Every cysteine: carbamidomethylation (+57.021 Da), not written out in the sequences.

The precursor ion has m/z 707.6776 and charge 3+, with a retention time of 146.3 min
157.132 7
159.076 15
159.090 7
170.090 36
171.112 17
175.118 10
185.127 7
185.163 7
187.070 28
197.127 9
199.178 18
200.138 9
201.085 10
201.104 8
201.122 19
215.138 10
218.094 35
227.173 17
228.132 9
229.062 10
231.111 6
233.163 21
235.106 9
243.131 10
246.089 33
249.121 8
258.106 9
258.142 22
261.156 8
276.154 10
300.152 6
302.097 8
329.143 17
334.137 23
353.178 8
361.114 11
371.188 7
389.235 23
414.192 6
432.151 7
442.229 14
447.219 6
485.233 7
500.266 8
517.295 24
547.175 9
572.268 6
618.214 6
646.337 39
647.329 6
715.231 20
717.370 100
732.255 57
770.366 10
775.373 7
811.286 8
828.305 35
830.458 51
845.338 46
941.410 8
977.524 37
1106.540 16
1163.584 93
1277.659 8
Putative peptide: NMDADANLIGEFIAEQLEK
Confidence in the match: 99%
Alternatives: none
Molecular formula: C91H145N23O33S
Precursor neutral mass: 2120.011 Da
Fragment ions: int. IA-CO at 157.132 | int. DA-CO at 159.076 | int. IG at 171.112 | int. IA at 185.127 | int. DA at 187.070 | int. LI-CO at 199.178 | int. NL-CO at 200.138 | int. AE at 201.085 | int. LE-CO at 215.138 | a2 at 218.094 | int. LI at 227.173 | int. NL at 228.132 | b2-NH3 at 229.062 | int. FI-CO at 233.163 | int. LE at 243.131 | b2 at 246.089 | int. EQ at 258.106 | y2-H2O at 258.142 | int. FI at 261.156 | y2 at 276.154 | int. IGE at 300.152 | int. DAD at 302.097 | int. AEQ at 329.143 | int. GEF at 334.137 | int. EQL-H2O at 353.178 | b3 at 361.114 | int. EQL at 371.188 | y3 at 389.235 | int. DANL at 414.192 | b4 at 432.151 | int. IAEQ at 442.229 | int. IGEF at 447.219 | y4-NH3 at 500.266 | y4 at 517.295 | b5 at 547.175 | b6 at 618.214 | y5 at 646.337 | b7-NH3 at 715.231 | y6 at 717.370 | b7 at 732.255 | b8-NH3 at 828.305 | y7 at 830.458 | b8 at 845.338 | y8 at 977.524 | y10 at 1163.584

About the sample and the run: Peptides were generated by digestion with trypsin. Spectra were acquired on Q Exactive.